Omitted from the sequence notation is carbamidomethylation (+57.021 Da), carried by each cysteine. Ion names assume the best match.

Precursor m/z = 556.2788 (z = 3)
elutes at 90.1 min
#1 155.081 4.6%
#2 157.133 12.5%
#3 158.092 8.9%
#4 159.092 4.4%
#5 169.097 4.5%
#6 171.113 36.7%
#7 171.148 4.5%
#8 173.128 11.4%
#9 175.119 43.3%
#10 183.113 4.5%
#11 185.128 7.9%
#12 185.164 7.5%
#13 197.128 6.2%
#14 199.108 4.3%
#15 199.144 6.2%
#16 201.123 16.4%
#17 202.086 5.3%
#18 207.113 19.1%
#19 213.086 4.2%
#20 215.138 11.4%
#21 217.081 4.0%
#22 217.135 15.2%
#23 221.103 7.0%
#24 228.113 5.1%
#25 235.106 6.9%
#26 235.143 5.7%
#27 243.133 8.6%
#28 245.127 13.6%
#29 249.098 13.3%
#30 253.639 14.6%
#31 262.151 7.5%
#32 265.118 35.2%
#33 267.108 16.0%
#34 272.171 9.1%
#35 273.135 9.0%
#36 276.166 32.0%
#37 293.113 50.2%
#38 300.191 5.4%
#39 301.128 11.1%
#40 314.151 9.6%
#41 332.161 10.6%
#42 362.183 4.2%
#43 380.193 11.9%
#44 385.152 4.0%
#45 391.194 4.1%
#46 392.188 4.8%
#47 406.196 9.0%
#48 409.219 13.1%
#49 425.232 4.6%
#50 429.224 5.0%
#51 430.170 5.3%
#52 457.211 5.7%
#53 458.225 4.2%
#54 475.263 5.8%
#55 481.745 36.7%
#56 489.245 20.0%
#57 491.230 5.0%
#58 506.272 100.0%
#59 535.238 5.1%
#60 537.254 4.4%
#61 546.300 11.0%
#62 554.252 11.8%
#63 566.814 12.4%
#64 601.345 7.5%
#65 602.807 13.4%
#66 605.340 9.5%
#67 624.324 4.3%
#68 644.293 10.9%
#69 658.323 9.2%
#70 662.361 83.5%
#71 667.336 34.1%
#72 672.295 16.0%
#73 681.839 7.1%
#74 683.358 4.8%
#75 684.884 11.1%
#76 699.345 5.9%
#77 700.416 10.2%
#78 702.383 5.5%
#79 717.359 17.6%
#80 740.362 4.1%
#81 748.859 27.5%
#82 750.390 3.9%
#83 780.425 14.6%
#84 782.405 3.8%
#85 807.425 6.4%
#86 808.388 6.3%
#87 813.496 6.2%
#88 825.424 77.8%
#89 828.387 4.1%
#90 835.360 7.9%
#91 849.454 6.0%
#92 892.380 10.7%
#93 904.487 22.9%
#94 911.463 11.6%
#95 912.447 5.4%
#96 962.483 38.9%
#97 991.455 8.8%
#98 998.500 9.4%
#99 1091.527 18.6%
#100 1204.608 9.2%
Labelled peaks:
175.119: y1
262.151: y2
409.219: y3
506.272: y4
253.639: y4^2
605.340: y5
662.361: y6
825.424: y7
962.483: y8
481.745: y8^2
1091.527: y9
1204.608: y10
602.807: y10^2
667.336: y11^2
748.859: y12^2
171.113: b2
158.092: y1-NH3
245.127: y2-NH3
392.188: y3-NH3
489.245: y4-NH3
658.323: y11-H2O^2
197.128: internal VP
207.113: internal FS-CO
215.138: internal EL-CO
235.106: internal FS
243.133: internal EL
249.098: internal EH-H2O
265.118: internal YE-CO
267.108: internal EH
273.135: internal HY-CO
293.113: internal YE
301.128: internal HY
314.151: internal PFS-H2O
332.161: internal PFS
362.183: internal LEH-H2O
380.193: internal LEH
406.196: internal YEL
430.170: internal EHY
535.238: internal YELE
Assignment: AVYELEHYGVPFSR
P(correct): 99%
Competing matches: nothing close
Elemental formula: C78H111N19O22
Matched intensity: 64%
Backbone bonds with an ion: 12 of 13
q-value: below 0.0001
Protein's organism: Ruegeria pomeroyi
Stretches of unproven order: A1-V2

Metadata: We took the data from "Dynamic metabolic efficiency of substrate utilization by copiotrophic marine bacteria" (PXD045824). The study covers Alteromonas macleodii and Ruegeria pomeroyi DSS-3. Experimental condition: strain: DSS-3; material: cells; medium: glucose + acetate. The peptides result from digestion with trypsin. Recorded on Orbitrap Fusion.